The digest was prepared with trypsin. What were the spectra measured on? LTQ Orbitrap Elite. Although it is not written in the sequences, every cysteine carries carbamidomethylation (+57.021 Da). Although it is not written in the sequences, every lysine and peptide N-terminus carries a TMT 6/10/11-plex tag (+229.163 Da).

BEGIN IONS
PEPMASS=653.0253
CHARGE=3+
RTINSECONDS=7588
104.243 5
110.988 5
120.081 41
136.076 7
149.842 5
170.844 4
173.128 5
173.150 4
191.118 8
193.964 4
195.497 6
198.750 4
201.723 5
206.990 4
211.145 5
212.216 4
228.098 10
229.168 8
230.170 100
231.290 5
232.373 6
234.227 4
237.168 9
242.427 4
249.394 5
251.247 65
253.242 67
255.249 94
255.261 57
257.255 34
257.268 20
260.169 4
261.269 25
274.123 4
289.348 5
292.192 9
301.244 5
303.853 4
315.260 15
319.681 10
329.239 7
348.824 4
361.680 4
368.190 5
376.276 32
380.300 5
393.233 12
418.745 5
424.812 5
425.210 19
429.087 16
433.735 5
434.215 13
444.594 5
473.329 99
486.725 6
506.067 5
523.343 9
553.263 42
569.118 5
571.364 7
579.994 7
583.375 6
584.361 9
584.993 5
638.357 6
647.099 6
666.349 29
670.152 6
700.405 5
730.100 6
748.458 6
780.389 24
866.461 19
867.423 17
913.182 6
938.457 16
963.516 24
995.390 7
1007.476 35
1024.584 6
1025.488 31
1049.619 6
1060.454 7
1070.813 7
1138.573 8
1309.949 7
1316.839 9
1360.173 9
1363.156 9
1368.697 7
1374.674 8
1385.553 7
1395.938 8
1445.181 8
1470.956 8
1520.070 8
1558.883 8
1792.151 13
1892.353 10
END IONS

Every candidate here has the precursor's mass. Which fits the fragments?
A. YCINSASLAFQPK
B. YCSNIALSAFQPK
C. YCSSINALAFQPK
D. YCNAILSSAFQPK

Which one? A, YCINSASLAFQPK. Looking at matched b and y ions, we get 12 for A, 9 for B, 8 for C and 7 for D.

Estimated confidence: 99%
Assigned peaks: 120.081 (Imm-F), 136.076 (Imm-Y), 230.170 (whole tag), 237.168 (y2(2+)), 376.276 (y1), 393.233 (b1), 473.329 (y2), 553.263 (b2), 583.375 (y3-H2O), 584.361 (y3-NH3), 638.357 (a3), 666.349 (b3), 748.458 (y4), 780.389 (b4), 867.423 (b5), 938.457 (b6), 1007.476 (b7-H2O), 1025.488 (b7), 1138.573 (b8)